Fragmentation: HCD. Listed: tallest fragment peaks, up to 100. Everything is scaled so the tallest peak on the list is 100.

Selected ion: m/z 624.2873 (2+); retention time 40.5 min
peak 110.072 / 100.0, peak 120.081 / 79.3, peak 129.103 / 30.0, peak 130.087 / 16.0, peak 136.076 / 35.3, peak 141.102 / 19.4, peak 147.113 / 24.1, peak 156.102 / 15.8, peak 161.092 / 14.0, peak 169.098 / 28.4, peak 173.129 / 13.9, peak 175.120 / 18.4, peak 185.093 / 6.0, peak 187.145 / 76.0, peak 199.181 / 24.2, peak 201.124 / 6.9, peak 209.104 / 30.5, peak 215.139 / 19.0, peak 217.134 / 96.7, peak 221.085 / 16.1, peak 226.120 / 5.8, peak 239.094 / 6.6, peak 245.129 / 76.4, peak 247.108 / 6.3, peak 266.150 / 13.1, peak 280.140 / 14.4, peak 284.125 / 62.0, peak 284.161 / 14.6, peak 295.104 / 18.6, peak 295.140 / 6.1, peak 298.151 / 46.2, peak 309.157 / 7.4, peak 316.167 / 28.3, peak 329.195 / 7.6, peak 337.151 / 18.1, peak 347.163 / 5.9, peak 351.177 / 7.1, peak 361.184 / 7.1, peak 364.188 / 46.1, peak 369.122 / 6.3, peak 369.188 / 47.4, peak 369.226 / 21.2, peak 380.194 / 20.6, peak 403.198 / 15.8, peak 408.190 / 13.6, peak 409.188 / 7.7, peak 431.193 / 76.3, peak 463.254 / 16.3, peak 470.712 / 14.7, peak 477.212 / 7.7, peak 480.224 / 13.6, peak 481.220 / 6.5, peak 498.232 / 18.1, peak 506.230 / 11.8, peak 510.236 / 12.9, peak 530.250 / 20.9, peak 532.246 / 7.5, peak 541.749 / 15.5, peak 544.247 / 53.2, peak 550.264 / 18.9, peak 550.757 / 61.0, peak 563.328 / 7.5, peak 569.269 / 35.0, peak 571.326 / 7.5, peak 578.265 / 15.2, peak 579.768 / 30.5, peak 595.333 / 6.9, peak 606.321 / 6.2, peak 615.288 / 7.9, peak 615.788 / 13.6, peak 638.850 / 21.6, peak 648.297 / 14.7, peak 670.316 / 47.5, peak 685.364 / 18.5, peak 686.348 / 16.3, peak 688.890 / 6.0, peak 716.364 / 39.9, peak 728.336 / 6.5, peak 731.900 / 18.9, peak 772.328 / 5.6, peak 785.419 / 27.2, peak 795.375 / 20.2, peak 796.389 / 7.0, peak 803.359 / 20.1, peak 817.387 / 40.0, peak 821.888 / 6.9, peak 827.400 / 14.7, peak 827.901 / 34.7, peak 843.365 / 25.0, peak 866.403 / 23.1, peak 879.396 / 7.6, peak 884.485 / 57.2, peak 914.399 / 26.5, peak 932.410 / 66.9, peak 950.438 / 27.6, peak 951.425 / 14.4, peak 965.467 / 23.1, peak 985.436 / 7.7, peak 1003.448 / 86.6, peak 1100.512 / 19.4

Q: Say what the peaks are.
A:
- y2 +AA, 161.092
- y3 +H, 298.151
- y4 +A, 369.188
- y5 +E, 498.232
- y6 +A, 569.269
- y7 +T, 670.316
- y8 +F, 817.387
- y9 +D, 932.410
- y10 +A, 1003.448
- y11 +P, 1100.512
- y11++, 550.757
- b2 +FP, 245.129
- b3 +A, 316.167
- b4 +D, 431.193
- b5 +F, 578.265
- b8 +TAE, 879.396
- b9 +A, 950.438
- b10++ +H, 544.247
- b11++ +A, 579.768
- y3-H2O, 280.140
- y4-H2O, 351.177
- y5-H2O, 480.224
- y9-H2O, 914.399
- y10-H2O, 985.436
- y11-H2O++, 541.749
- a2, 217.134
- a4, 403.198
- a5, 550.264
- precursor-H2O++, 615.288
- internal PA-CO, 141.102
- internal PA, 169.098
- internal AH, 209.104
- internal PAD, 284.125
- imm H, 110.072
- imm F, 120.081

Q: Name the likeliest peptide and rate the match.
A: FPADFTAEAHAA (confidence 0.99)

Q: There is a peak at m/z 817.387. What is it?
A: Peak at m/z 817.387, assigned y8: the last 8 residues (FTAEAHAA), charge 1+.